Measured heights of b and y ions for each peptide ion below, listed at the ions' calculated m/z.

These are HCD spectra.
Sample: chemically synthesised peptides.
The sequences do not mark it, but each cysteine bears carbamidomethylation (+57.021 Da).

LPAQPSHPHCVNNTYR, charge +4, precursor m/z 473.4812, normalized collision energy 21
m/z 175.119, h 2, label y1
m/z 211.144, h 7, label b2
m/z 220.119, h 3, label y3^2
m/z 277.140, h 2, label y4^2
m/z 334.162, h 2, label y5^2
m/z 338.182, h 21, label y2
m/z 366.195, h 4, label b7^2
m/z 375.847, h 7, label b10^3
m/z 408.870, h 5, label b11^3
m/z 410.240, h 2, label b4
m/z 439.230, h 18, label y3
m/z 446.884, h 27, label b12^3
m/z 463.711, h 2, label y7^2
m/z 483.251, h 5, label b9^2
m/z 484.898, h 10, label b13^3
m/z 494.562, h 6, label y12^3
m/z 518.581, h 5, label b14^3
m/z 537.248, h 2, label y13^3
m/z 553.273, h 22, label y4
m/z 560.927, h 12, label y14^3
m/z 563.267, h 14, label b10^2
m/z 580.767, h 12, label y9^2
m/z 593.278, h 100, label y15^3
m/z 612.801, h 8, label b11^2
m/z 649.296, h 2, label y10^2
m/z 667.316, h 15, label y5
m/z 669.822, h 12, label b12^2
m/z 726.844, h 7, label b13^2
m/z 731.383, h 2, label b7
m/z 741.339, h 27, label y12^2
m/z 766.384, h 1, label y6
m/z 805.368, h 2, label y13^2
m/z 840.887, h 3, label y14^2

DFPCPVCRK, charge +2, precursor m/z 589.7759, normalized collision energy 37
m/z 147.113, h 10, label y1
m/z 263.103, h 5, label b2
m/z 303.214, h 2, label y2
m/z 330.187, h 7, label y5^2
m/z 410.202, h 13, label y6^2
m/z 458.728, h 19, label y7^2
m/z 463.245, h 4, label y3
m/z 532.262, h 5, label y8^2
m/z 562.313, h 4, label y4
m/z 659.366, h 100, label y5
m/z 819.396, h 23, label y6
m/z 916.449, h 37, label y7

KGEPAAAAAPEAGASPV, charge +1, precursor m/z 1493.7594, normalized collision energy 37
m/z 186.124, h 44, label b2
m/z 215.139, h 94, label y2
m/z 302.171, h 21, label y3
m/z 315.166, h 100, label b3
m/z 412.219, h 65, label b4
m/z 483.256, h 67, label b5
m/z 554.293, h 80, label b6
m/z 625.330, h 77, label b7
m/z 696.367, h 100, label b8
m/z 727.362, h 23, label y8
m/z 767.405, h 78, label b9

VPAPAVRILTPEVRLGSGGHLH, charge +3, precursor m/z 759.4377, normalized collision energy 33
m/z 156.077, h 100, label y1
m/z 197.128, h 6, label b2
m/z 268.166, h 2, label b3
m/z 269.161, h 13, label y2
m/z 516.789, h 9, label y10^2
m/z 750.456, h 3, label b14^2
m/z 777.400, h 2, label y8
m/z 835.509, h 1, label b16^2
m/z 871.495, h 2, label y16^2
m/z 936.047, h 16, label b19^2
m/z 1004.576, h 31, label b20^2
m/z 1005.074, h 32, label y19^2
m/z 1018.641, h 1, label b10
m/z 1032.570, h 2, label y10
m/z 1040.592, h 4, label y20^2
m/z 1061.118, h 27, label b21^2
m/z 1089.119, h 5, label y21^2
m/z 1244.736, h 7, label b12